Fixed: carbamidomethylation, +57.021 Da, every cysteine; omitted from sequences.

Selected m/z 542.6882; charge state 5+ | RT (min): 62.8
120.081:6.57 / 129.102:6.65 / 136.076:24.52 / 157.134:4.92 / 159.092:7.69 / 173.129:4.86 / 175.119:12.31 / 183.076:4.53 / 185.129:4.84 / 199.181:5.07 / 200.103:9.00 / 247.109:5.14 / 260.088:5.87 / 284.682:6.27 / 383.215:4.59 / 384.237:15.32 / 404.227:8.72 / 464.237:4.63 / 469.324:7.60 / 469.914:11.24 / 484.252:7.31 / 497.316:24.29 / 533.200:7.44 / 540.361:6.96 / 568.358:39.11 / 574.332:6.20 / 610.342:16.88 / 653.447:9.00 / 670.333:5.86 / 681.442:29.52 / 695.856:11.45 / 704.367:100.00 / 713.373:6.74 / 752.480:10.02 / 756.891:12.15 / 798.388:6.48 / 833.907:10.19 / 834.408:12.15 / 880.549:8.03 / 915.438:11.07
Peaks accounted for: y1 (175.119); y3 (383.215); y5 (610.342); y11^2+ (704.367); y11^3+ (469.914); y14^2+ (833.907); y15^2+ (915.438); b3 (384.237); b4 (497.316); b5 (568.358); b5^2+ (284.682); b6 (681.442); b7 (752.480); y11-17^2+ (695.856); b2-17^2+ (120.081); a4 (469.324); a5 (540.361); a6 (653.447); int IA-28 (157.134); int IA (185.129); int AQ (200.103); int SGD (260.088); int PRTE (484.252); int PRTEW (670.333); int PRTEWQ (798.388); immonium Y (136.076); immonium W (159.092); y14^2+ M+1 (834.408)
Possible identities:
* RVQIALAQYSGDPRTEWQLNAHR [99%]
Molecular formula: C118H185N39O35 | Theoretical neutral mass: 2708.3895 Da | Share of listed intensity explained: 84% | Cleavages seen: 11 of 22 | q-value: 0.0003 | Protein match: Collagen alpha-1(XII) chain (Col12a1, Q60847) | Protein positions: 1235-1257 | Order not shown by the fragments: R1-Q3, S10-D12, P13-Q18, L19-N20, A21-H22

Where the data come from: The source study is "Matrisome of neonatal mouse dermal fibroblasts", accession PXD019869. Sample species: Mus musculus. The sample: material: extracellular matrix deposited by neonatal dermal fibroblasts; genotype: wild type; extract: decellularized matrix, urea solubilized, deglycosylated, Lys-C/trypsin digest. The protein sample was treated with trypsin for digestion. Instrument: LTQ Orbitrap Velos.